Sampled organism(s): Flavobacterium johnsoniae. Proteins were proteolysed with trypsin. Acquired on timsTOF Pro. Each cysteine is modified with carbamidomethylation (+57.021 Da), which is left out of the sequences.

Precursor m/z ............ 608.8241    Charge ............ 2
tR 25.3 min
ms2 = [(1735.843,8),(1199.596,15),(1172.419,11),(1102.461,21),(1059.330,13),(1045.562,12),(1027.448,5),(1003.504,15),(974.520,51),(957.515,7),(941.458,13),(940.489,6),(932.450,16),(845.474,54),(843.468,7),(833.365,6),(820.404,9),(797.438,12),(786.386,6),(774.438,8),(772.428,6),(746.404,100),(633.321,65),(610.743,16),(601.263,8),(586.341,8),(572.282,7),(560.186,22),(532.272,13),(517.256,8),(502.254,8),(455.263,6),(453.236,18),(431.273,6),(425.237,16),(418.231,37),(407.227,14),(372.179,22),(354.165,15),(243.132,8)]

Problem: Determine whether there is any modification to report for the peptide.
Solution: Modifications to report: none.

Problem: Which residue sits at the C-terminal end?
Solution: K, that is, lysine.

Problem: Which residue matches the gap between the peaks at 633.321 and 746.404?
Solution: Gap 113.083: leucine or isoleucine (L/I), residue mass 113.084.

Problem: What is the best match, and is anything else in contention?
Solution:
1. EIEVITNPSSK 99%

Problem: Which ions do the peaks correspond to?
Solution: 418.231 [y4+], 532.272 [y5+ +N], 633.321 [y6+ +T], 746.404 [y7+ +I], 845.474 [y8+ +V], 974.520 [y9+ +E], 243.132 [b2+ +EI], 372.179 [b3+ +E], 354.165 [b3-H2O+], 453.236 [b4-H2O+]

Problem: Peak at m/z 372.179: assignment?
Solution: For m/z 372.179, the assignment is b3+: the first 3 residues (EIE), charge 1+.

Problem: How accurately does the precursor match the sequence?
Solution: Expected m/z 608.8246; deviation -0.9 ppm.

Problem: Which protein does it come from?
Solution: TonB-dependent receptor (Fjoh_2098, A5FI41), residues 193 to 203.

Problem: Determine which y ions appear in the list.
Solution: y4, y5, y6, y7, y8 and y9.